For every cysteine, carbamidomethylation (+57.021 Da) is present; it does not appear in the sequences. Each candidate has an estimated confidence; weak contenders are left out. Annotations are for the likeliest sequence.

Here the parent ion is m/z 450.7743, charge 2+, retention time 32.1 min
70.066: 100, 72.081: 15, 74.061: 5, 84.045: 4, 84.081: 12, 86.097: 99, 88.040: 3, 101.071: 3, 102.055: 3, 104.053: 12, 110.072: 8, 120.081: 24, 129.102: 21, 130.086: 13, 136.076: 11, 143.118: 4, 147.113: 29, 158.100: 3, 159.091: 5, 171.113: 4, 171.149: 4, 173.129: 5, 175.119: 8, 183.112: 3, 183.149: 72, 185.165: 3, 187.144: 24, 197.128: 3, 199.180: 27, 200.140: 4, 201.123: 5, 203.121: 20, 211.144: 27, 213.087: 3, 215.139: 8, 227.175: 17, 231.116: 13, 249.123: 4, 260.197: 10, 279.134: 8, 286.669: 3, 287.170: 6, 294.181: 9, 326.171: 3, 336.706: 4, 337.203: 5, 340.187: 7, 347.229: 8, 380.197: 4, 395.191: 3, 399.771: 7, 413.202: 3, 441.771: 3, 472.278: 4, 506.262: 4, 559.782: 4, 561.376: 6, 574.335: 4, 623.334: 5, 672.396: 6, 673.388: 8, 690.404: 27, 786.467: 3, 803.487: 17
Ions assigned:
m/z 147.113: y1 +K
m/z 260.197: y2 +L
m/z 347.229: y3 +S
m/z 690.404: y6 +ETL
m/z 803.487: y7 +L
m/z 211.144: b2 +PL
m/z 340.187: b3 +E
m/z 129.102: y1-H2O
m/z 130.086: y1-NH3
m/z 672.396: y6-H2O
m/z 786.467: y7-NH3
m/z 183.149: a2
m/z 441.771: p-H2O++
m/z 173.129: int(LS-CO)
m/z 183.112: int(LS-H2O)
m/z 187.144: int(TL-CO)
m/z 197.128: int(TL-H2O)
m/z 201.123: int(LS)
m/z 215.139: int(TL)
m/z 70.066: immonium P
m/z 74.061: immonium T
m/z 84.045: immonium E-H2O
m/z 84.081: immonium K-NH3
m/z 86.097: immonium L/I
m/z 102.055: immonium E
First choice: PLETLSLK (almost certain, 99%)
PTMs: none; Calculated mass: 899.5328 Da; Matched intensity: 64%; Bonds covered: 6 of 7; Organism: Psylliodes chrysocephalus; Observed mass: 899.534 Da

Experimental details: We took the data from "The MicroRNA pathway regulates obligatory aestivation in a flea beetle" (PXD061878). Sample origin: Psylliodes chrysocephalus. Conditions of this sample: material: whole body, adult females (pool of 4). Proteolysis: trypsin. The peptide ions were fragmented by HCD; the mass spectrometer was Q Exactive.